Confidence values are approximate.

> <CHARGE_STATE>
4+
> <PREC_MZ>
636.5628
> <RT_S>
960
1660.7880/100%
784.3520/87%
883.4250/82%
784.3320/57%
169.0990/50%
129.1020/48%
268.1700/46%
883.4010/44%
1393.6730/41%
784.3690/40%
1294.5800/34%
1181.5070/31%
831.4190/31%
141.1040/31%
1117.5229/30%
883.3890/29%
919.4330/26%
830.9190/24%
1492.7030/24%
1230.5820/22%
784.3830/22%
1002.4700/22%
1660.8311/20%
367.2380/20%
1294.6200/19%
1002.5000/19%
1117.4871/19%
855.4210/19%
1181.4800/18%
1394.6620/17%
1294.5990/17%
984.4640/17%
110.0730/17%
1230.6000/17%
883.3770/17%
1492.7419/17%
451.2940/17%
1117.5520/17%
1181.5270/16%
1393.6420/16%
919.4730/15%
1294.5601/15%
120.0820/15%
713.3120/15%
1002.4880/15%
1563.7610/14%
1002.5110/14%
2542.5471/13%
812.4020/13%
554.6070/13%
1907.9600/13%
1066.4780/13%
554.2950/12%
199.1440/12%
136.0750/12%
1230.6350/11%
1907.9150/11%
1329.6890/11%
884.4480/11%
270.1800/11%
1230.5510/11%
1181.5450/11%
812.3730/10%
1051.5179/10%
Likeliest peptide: APKGDEEGVPAVVIDM[Oxidation]SGLREKDD
Confidence in the match: 90%
Lower-ranked matches: none close
PTMs: oxidation on M16 | Elemental formula: C106H175N29O41S | Precursor error: -0.0 ppm | Backbone bonds with an ion: 10 of 23 | Protein: Plastin-2 (LCP1, P13796) | Residues: 307-330 | Observed mass: 2542.222 Da
Assignments: 784.3520: b8 | 883.4250: b9 | 169.0990: b2 | 1393.6730: y12 | 1181.5070: y10 | 831.4190: y15++ 13C | 141.1040: a2 | 1117.5229: y10-CH4SO | 919.4330: y8 | 830.9190: y15++ | 1660.8311: y15 | 367.2380: int VPAV | 855.4210: a9 | 1294.5990: y11 | 1230.6000: y11-CH4SO | 1492.7419: y13 | 1002.4880: y9-CH4SO | 1563.7610: y14 | 1066.4780: y9 | 1051.5179: b11

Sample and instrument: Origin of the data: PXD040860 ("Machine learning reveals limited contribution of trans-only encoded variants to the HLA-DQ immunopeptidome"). The specimen is from Homo sapiens. Experimental condition: run type: fraction series; strain: IHW09090; material: HLA-homozygous B lymphoblastoid cells; medium: RPMI with 15% fetal bovine serum and sodium pyruvate; extract: HLA-DQ-bound peptides (SPVL3 antibody affinity eluate); fraction: RP-HPLC fraction 23. The experiment did not involve protease digestion of the sample. Spectrometer: TripleTOF 5600.